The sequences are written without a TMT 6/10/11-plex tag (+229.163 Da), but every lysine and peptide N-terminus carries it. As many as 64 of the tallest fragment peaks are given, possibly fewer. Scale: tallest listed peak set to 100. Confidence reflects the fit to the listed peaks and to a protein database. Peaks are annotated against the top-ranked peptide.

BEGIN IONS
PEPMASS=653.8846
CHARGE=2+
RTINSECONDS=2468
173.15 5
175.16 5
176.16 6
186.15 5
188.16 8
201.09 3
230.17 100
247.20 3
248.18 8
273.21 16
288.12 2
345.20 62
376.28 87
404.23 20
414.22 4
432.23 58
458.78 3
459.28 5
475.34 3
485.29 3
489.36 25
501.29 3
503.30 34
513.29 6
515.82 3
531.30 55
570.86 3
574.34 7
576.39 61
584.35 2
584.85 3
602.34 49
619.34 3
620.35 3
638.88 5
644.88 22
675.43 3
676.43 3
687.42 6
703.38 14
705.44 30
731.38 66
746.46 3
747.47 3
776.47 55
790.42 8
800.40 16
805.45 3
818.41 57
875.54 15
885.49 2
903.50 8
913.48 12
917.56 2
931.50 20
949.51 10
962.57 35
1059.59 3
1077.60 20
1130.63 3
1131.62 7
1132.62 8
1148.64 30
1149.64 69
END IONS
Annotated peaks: {"376.28": "y1", "489.36": "y2", "576.39": "y3", "705.44": "y4", "776.47": "y5", "875.54": "y6", "962.57": "y7", "345.20": "b1", "432.23": "b2", "531.30": "b3", "602.34": "b4", "731.38": "b5", "818.41": "b6", "931.50": "b7", "687.42": "y4-H2O", "414.22": "b2-H2O", "513.29": "b3-H2O", "800.40": "b6-H2O", "913.48": "b7-H2O", "404.23": "a2", "503.30": "a3", "574.34": "a4", "703.38": "a5", "790.42": "a6", "903.50": "a7", "644.88": "prec-H2O(2+)", "201.09": "int. AE", "288.12": "int. AES", "230.17": "intact tag"}
Likeliest peptide: DSVAESIK [near certain, 99%]
Share of listed intensity explained: 78%; Cleavages seen: 7 of 7; Protein: Microtubule-associated protein futsch (futsch, Q9W596); Residues: 3193-3200; Taxon: Drosophila melanogaster; Measured neutral mass: 1305.755 Da

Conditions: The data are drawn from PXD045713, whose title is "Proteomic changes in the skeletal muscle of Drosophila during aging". Taxon: Drosophila melanogaster. Experimental condition: run type: fraction series; strain: w1118; material: thorax (skeletal muscle), male; mixed conditions: age 1 week and 8 weeks; fraction: 7. Protease: trypsin. The measurements used Orbitrap Fusion as the mass spectrometer and HCD for fragmentation.